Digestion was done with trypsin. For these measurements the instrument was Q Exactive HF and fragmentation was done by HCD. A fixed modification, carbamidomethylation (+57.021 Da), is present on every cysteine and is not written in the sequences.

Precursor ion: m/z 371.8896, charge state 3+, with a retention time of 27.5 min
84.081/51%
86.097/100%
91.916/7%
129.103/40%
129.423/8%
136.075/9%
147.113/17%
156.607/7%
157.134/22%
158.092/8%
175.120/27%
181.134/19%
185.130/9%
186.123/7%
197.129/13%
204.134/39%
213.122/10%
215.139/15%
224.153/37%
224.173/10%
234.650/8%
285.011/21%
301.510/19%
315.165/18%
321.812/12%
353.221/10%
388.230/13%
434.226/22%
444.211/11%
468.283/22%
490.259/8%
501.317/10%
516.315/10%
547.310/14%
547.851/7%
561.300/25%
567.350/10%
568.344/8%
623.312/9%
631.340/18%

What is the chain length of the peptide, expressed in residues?
10 amino acid residues.

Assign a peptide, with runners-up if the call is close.
KIEPVLTEGK - confident

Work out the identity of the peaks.
84.081,imm(K-NH3)
86.097,imm(L/I)
129.103,y1-H2O
147.113,y1
186.123,y2-H2O
204.134,y2
224.173,b2-H2O
315.165,y3-H2O
353.221,b3-H2O
434.226,y4
468.283,b4
547.310,y5
567.350,b5

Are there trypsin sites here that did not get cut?
Yes, 1: after K1.

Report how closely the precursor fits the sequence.
The theoretical m/z is 371.8887, which gives an error of +2.6 ppm.